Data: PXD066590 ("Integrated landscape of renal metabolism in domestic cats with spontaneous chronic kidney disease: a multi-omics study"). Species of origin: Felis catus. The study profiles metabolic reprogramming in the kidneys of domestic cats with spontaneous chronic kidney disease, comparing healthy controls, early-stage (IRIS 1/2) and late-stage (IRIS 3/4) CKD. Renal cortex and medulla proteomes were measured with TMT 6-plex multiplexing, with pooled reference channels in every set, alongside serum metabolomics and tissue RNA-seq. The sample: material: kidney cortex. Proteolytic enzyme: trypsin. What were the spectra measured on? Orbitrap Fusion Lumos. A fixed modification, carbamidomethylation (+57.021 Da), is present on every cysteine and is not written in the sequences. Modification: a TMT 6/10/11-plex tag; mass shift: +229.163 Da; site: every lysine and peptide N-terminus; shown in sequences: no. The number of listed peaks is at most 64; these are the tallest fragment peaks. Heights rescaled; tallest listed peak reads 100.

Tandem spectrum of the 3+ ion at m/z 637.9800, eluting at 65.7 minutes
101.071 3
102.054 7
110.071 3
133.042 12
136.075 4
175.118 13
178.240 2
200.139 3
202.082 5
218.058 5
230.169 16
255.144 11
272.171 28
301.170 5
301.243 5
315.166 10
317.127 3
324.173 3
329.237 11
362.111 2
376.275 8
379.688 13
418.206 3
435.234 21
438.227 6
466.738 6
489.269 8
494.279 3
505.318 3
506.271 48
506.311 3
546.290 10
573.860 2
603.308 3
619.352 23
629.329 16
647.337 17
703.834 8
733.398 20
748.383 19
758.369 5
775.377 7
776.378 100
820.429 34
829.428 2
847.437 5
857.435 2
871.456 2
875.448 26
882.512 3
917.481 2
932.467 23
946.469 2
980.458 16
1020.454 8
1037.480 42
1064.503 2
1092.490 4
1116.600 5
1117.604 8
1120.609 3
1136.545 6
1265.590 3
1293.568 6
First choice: VCGTEVGCSNIAYPR
Est. probability: 99%
Other candidates: none close
PTMs: only the fixed ones
Elemental formula: C77[13C]4H131N22[15N]O26S2
Monoisotopic mass: 1910.9182 Da
Precursor error: +0.0 ppm
Explained intensity: 84%
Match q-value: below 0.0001
Protein: Solute carrier family 5 member 2 (SLC5A2, A0ABI7Y3G9)
Organism: Felis catus
Measured neutral mass: 1910.918 Da
Residues the ladder does not order: none
Interpreted peaks:
y1	175.118
y2	272.171
y3	435.234
y4	506.271
y5	619.352
y6	733.398
y7	820.429
y8	980.458
y9	1037.480
y10	1136.545
y11	1265.590
b1	329.237
b2	489.269
b3	546.290
b4	647.337
b5	776.378
b6	875.448
b7	932.467
b8	1092.490
b10	1293.568
y2-NH3	255.144
y3-NH3	418.206
y9-NH3	1020.454
b4-H2O	629.329
b5-H2O	758.369
b6-H2O	857.435
a1	301.243
a5	748.383
a8	1064.503
internal SN	202.082
internal CG	218.058
internal SNI	315.166
internal VGC	317.127
internal CSN	362.111
immonium E	102.054
immonium C(cam)	133.042
immonium Y	136.075
whole tag	230.169